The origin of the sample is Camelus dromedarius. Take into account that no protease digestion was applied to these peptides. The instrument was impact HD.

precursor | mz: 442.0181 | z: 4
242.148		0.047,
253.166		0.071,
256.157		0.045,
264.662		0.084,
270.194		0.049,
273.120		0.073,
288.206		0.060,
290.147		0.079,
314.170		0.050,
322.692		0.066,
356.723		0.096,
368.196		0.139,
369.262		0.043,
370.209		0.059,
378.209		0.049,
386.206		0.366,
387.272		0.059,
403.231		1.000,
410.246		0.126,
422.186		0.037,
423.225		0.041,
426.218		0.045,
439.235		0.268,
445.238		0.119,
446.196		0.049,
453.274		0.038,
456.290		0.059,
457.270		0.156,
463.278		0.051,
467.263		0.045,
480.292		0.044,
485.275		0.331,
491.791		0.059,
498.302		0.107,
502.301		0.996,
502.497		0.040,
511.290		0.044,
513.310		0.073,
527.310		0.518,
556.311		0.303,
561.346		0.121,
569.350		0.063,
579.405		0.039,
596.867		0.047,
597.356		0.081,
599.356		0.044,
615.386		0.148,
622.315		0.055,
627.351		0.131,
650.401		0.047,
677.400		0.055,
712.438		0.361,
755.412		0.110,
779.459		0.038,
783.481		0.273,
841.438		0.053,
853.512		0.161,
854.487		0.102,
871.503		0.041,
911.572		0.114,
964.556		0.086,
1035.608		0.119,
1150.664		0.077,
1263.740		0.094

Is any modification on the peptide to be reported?
The answer is no.

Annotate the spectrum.
* 403.231 = y3
* 502.301 = y4
* 527.310 = b11²⁺
* 386.206 = b4
* 712.438 = y6
* 485.275 = b5
* 556.311 = b6
* 783.481 = y7
* 615.386 = y5
* 368.196 = b4-H2O
* 627.351 = b7
* 561.346 = y10-NH3²⁺
* 1035.608 = b11-H2O
* 911.572 = y8
* 755.412 = b8
* 854.487 = b9
* 356.723 = y6²⁺
* 1263.740 = b13
* 964.556 = b10-H2O
* 290.147 = y2
* 1150.664 = b12
* 273.120 = y2-NH3
* 370.209 = internal VAAQ
* 491.791 = b10²⁺
* 456.290 = y8²⁺
* 378.209 = b8²⁺
* 270.194 = internal LR
* 596.867 = y11-NH3²⁺
* 242.148 = internal VAA
* 467.263 = b5-H2O
* 599.356 = a7
* 369.262 = internal VLR
* 579.405 = internal PLVLR

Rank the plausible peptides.
AGKEVAAQVKAPLVLRD
Posterior probability: 99%

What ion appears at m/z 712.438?
The m/z 712.438 peak is y6, meaning the last 6 residues (PLVLRD), charge 1+.

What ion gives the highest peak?
m/z 403.231 is identified as y3, representing the last 3 residues (LRD), charge 1+.